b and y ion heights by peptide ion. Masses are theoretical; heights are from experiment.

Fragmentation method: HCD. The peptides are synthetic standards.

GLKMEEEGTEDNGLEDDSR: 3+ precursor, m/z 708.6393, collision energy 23
262.151=14.3 y2
492.205=42.8 y4
621.247=100.0 y5
688.333=14.3 b6
695.793=14.3 b13^2+
734.332=28.6 y6
752.335=14.3 b14^2+
791.353=42.8 y7
817.376=14.3 b7
905.396=14.3 y8
1020.423=28.6 y9

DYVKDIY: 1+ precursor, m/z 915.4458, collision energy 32
279.098=84.0 b2
295.165=4.0 y2
378.166=18.0 b3
506.261=15.0 b4
538.287=39.0 y4
621.288=100.0 b5
637.356=5.0 y5
734.372=25.0 b6

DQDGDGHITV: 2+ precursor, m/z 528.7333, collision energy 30
110.071=4.0 imm. H
118.086=20.0 y1
219.134=42.0 y2
244.093=98.0 b2
332.218=3.0 y3
359.120=19.0 b3
363.128=3.0 b7^2+
416.141=1.0 b4
419.670=3.0 b8^2+
469.277=5.0 y4
470.194=4.0 b9^2+
471.220=2.0 y9^2+
526.298=19.0 y5
531.168=1.0 b5
641.325=7.0 y6
698.347=38.0 y7
725.249=14.0 b7
813.374=100.0 y8
838.333=8.0 b8
939.380=4.0 b9

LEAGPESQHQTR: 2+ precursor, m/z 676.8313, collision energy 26
175.119=3.0 y1
243.134=13.0 b2
276.167=5.0 y2
314.171=4.0 b3
371.193=3.0 b4
404.225=7.0 y3
491.739=27.0 y8^2+
520.249=41.0 y9^2+
541.284=11.0 y4
555.768=100.0 y10^2+
620.289=17.0 y11^2+
669.343=6.0 y5
756.375=10.0 y6
812.378=2.0 b8
885.417=2.0 y7
949.437=6.0 b9
982.470=18.0 y8
1039.492=14.0 y9
1077.496=2.0 b10
1110.529=22.0 y10

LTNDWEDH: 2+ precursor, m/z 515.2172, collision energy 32
156.077=79.0 y1
215.139=47.0 b2
271.104=89.0 y2
400.146=63.0 y3
586.226=60.0 y4
701.253=58.0 y5
815.295=100.0 y6
916.343=85.0 y7

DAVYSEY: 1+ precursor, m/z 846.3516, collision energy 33
182.081=10.0 y1
187.071=60.0 b2
286.140=100.0 b3
311.124=7.0 y2
398.156=9.0 y3
449.203=8.0 b4
536.235=3.0 b5
561.219=4.0 y4

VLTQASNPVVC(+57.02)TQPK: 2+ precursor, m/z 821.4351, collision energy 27
147.113=1.0 y1
213.160=17.0 b2
244.166=21.0 y2
314.207=6.0 b3
372.224=3.0 y3
442.266=5.0 b4
464.750=3.0 y8^2+
473.272=4.0 y4
513.303=13.0 b5
565.287=1.0 y10^2+
600.335=4.0 b6
633.302=26.0 y5
664.835=4.0 y12^2+
714.378=7.0 b7
715.359=15.0 y13^2+
732.371=14.0 y6
771.901=1.0 y14^2+
811.431=1.0 b8
831.439=4.0 y7
910.499=4.0 b9
928.492=100.0 y8
1009.568=2.0 b10
1042.535=26.0 y9
1129.567=54.0 y10
1200.604=36.0 y11
1328.663=9.0 y12
1398.705=2.0 b13
1429.710=8.0 y13

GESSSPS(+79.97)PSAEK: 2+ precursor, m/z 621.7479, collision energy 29
147.113=15.0 y1
187.071=77.0 b2
274.103=33.0 b3
276.155=18.0 y2
398.168=40.0 y7^2+
441.684=17.0 y8^2+
528.716=13.0 y10^2+
531.277=37.0 y5
795.328=100.0 y7
882.360=43.0 y8
969.392=22.0 y9
1056.425=38.0 y10

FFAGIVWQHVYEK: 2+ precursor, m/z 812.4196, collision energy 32
147.113=21.0 y1
276.155=7.0 y2
295.144=100.0 b2
366.181=26.0 b3
423.203=42.0 b4
439.219=44.0 y3
495.246=8.0 y7^2+
536.287=18.0 b5
538.287=24.0 y4
544.780=11.0 y8^2+
601.322=5.0 y9^2+
629.833=11.0 y10^2+
635.355=5.0 b6
665.351=23.0 y11^2+
675.346=60.0 y5
738.885=8.0 y12^2+
803.405=30.0 y6
821.434=5.0 b7
949.493=3.0 b8
989.484=81.0 y7
1086.552=6.0 b9
1088.552=87.0 y8
1185.620=7.0 b10
1201.636=14.0 y9
1258.658=37.0 y10
1329.695=50.0 y11
1348.684=3.0 b11
1476.763=3.0 y12
1477.726=4.0 b12

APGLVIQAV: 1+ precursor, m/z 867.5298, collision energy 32
169.097=7.0 b2
226.119=22.0 b3
317.182=12.0 y3
339.203=53.0 b4
438.271=100.0 b5
551.355=44.0 b6
679.414=42.0 b7
750.451=20.0 b8
796.493=5.0 y8

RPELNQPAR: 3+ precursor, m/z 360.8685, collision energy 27
172.108=13.0 y3^2+
175.119=25.0 y1
246.156=27.0 y2
254.161=48.0 b2
305.669=6.0 b5^2+
343.209=100.0 y3
369.698=3.0 b6^2+
383.204=61.0 b3
471.267=9.0 y4
496.288=32.0 b4
585.310=4.0 y5
610.331=34.0 b5
738.389=3.0 b6